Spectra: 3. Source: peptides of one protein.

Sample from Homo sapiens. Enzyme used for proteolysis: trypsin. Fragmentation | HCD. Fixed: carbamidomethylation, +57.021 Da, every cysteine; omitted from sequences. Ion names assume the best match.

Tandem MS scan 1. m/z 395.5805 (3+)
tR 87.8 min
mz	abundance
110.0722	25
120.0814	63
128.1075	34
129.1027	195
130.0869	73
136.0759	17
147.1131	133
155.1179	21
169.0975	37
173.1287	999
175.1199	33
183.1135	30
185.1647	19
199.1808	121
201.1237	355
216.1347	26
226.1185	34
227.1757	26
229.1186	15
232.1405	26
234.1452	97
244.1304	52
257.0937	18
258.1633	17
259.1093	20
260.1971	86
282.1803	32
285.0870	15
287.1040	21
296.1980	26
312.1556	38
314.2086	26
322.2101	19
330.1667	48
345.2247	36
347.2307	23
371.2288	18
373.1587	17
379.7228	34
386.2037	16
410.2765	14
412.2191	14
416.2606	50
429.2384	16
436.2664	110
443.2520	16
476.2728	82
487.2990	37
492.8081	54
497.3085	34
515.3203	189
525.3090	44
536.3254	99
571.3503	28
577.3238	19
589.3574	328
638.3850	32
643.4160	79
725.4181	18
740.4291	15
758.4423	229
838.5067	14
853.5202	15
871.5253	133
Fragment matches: y1 +K (147.1131); y2 +S (234.1452); y3 +I (347.2307); y5 +PA (515.3203); y5++ (258.1633); y6 +K (643.4160); y6++ (322.2101); y7 +D (758.4423); y7++ (379.7228); y8 +I (871.5253); y8++ (436.2664); y9++ +L (492.8081); y10++ +S (536.3254); b2 +IS (201.1237); b3 +L (314.2086); b8 (838.5067); y1-H2O (129.1027); y1-NH3 (130.0869); y2-H2O (216.1347); y5-H2O (497.3085); y7-H2O (740.4291); y8-H2O (853.5202); b2-H2O (183.1135); b3-H2O (296.1980); a2 (173.1287); int. PA (169.0975); int. LI-CO (199.1808); int. LI (227.1757); int. ID (229.1186); int. DK (244.1304); int. PAI (282.1803); int. KPAI (410.2765); int. DKPA (412.2191); int. SLID (429.2384)
Call: ISLIDKPAISK
Chance of being right: 99%

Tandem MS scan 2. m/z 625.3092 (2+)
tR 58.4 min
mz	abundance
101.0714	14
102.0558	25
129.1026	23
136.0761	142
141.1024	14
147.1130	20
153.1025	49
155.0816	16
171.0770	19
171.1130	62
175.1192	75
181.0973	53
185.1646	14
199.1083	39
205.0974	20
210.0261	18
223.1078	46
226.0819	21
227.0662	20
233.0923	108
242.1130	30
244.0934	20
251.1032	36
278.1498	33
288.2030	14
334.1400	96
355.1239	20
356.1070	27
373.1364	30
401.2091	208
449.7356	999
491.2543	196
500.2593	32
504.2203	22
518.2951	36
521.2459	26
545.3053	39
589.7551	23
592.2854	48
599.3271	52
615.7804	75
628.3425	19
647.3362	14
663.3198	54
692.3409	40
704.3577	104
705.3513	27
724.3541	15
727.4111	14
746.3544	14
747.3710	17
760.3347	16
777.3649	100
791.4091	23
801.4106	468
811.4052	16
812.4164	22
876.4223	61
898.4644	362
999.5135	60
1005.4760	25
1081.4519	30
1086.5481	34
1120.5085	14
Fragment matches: y1 +R (175.1192); y4 +TLE (518.2951); y5 +E (647.3362); y6 +G (704.3577); y7 +P (801.4106); y7++ (401.2091); y8 +P (898.4644); y8++ (449.7356); y9 +T (999.5135); y9++ (500.2593); y10 +S (1086.5481); b2 +YS (251.1032); y9-H2O++ (491.2543); b2-H2O (233.0923); b3-H2O (334.1400); a2 (223.1078); int. PG (155.0816); int. TP-CO (171.1130); int. TP-H2O (181.0973); int. TP (199.1083); imm. E (102.0558); imm. Y (136.0761)
Call: YSTPPGETLER
Chance of being right: 99%

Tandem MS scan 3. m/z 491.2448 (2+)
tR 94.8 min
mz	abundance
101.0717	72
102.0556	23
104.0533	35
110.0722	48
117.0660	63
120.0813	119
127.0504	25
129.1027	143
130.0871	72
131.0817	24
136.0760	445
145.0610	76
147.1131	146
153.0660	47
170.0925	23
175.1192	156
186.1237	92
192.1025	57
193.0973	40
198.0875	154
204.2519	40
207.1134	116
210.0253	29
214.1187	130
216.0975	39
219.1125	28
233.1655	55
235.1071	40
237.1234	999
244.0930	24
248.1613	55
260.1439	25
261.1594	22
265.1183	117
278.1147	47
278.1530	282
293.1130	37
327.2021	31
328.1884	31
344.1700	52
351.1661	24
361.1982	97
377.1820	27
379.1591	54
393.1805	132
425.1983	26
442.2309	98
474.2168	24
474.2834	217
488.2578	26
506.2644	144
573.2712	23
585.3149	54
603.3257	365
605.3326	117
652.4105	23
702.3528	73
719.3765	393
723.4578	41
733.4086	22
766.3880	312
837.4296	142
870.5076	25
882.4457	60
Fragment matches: y1 +R (175.1192); y2 +W (361.1982); y3 +I (474.2834); y4 +E (603.3257); y5 +Y (766.3880); y6 +A (837.4296); b2 +GS (145.0610); b3 +A (216.0975); b4 +Y (379.1591); y2-NH3 (344.1700); y4-H2O (585.3149); b2-H2O (127.0504); b3-H2O (198.0875); a2 (117.0660); a4 (351.1661); imm. E (102.0556); imm. Y (136.0760)
Call: GSAYEIWR
Chance of being right: 99%

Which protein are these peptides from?
Isoform 6 of Titin (TTN, Q8WZ42-6).